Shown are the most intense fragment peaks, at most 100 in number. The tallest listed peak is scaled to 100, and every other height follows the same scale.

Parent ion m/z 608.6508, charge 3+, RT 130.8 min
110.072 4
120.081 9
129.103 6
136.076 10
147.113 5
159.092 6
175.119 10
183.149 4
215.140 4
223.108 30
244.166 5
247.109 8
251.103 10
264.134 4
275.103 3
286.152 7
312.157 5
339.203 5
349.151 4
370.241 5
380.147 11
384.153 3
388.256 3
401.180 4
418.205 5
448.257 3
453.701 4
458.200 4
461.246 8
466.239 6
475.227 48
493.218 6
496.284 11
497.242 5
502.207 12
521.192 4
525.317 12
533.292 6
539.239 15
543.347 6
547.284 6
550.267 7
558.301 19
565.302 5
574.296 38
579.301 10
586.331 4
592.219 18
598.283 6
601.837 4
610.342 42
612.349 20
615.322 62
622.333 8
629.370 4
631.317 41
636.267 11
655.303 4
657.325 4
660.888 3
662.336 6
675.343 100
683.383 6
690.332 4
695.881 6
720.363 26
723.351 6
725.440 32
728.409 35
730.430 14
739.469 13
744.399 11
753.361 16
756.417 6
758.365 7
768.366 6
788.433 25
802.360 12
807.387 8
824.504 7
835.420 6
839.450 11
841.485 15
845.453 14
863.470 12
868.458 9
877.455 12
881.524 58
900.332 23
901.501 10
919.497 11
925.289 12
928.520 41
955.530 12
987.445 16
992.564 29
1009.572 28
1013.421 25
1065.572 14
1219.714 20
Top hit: ETWQTLHSLIGPQSAR (prob. 0.99)
Formula: C80H126N24O25
Calculated monoisotopic mass: 1822.9326 Da
Precursor mass error: -1.1 ppm
Explained intensity: 20%
Backbone bonds with an ion: 8 of 15
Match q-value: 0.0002
Precursor neutral mass: 1822.931 Da
Stretches of unproven order: E1-L6, Q13-A15
Matched peaks: {"immonium H": 110.072, "immonium W": 159.092, "y1+": 175.119, "y4+": 461.246, "y10++": 533.292, "y5+": 558.301, "y6-NH3+": 598.283, "y6+": 615.322, "y13-NH3++": 695.881, "y7+": 728.409, "y14-H2O++": 788.433, "y15-NH3++": 839.450, "y8+": 841.485, "y9+": 928.520, "y10+": 1065.572}

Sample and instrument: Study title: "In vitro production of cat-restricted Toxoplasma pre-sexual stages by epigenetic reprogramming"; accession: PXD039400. The study's record names Homo sapiens and Toxoplasma gondii RH. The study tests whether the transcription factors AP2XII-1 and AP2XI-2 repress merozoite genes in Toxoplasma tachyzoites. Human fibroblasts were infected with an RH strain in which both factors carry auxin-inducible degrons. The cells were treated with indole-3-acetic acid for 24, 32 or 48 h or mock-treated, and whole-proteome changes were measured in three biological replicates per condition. Recorded for this sample: strain: RH AP2XII-1 mAID / AP2XI-2 mAID; material: infected human foreskin fibroblast cells; genotype: AP2XII-1 and AP2XI-2 conditional double knockdown (auxin-inducible degron); treatment: indole-3-acetic acid (AP2 depletion); time: 48 h; medium: DMEM with 10% fetal bovine serum. Peptides were produced with trypsin as the protease. Data were collected on Q Exactive HF.